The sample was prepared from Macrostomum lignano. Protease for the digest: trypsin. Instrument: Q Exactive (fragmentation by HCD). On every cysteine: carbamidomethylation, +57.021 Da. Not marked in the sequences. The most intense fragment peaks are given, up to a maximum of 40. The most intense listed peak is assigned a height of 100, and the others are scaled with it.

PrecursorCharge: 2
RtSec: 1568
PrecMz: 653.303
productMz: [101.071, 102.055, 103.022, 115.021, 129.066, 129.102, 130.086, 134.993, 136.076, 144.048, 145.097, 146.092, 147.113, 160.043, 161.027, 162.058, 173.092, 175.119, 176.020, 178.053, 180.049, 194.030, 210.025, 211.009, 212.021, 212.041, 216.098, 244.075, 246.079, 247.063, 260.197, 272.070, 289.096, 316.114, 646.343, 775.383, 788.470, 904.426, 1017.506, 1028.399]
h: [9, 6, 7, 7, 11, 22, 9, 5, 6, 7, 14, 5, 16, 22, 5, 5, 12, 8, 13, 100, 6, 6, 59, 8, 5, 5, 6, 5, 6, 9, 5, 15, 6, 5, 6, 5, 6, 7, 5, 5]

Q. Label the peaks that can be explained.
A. 129.102 y1-H2O, 147.113 y1, 272.070 b2-NH3, 101.071 a1, 130.086 y1-NH3, 904.426 y8, 102.055 imm E, 289.096 b2, 646.343 y6, 775.383 y7, 260.197 y2, 1028.399 b9-H2O, 1017.506 y9

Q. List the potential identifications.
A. QCIEEADEAIK (99%)

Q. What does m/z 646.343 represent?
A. Peak m/z 646.343 -> y6: the last 6 residues (ADEAIK), charge 1+.

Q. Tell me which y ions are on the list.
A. y1, y2, y6, y7, y8 and y9.

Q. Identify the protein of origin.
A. peptidylprolyl isomerase (BOX15_Mlig019217g1, A0A267GFL2), residues 350 to 360; it is shared, with other genes numbering 3.